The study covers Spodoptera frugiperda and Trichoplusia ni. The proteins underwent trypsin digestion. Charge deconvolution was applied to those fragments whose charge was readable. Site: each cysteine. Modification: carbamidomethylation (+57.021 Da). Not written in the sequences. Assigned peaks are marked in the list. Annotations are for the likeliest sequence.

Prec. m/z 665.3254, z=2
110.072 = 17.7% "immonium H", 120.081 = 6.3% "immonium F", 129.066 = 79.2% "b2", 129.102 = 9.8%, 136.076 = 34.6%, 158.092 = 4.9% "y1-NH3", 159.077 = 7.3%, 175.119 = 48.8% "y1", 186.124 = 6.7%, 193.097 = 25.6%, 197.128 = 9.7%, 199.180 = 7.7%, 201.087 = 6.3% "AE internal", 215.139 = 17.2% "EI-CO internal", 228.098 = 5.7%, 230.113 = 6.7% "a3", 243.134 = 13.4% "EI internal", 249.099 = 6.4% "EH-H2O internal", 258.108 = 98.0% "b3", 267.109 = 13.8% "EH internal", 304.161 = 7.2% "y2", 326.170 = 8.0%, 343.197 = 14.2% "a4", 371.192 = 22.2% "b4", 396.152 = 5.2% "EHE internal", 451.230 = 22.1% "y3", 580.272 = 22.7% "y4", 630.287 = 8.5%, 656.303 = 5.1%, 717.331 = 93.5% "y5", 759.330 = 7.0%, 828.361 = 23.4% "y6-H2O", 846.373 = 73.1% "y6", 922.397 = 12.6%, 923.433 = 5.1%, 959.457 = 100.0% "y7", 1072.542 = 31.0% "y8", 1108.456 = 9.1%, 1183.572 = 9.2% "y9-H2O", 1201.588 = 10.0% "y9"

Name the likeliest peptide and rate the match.
GAEILEHEFER
How sure: very strong

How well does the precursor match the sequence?
The m/z calculates to 665.3253, so the error is +0.1 ppm.

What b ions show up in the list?
b2, b3 and b4.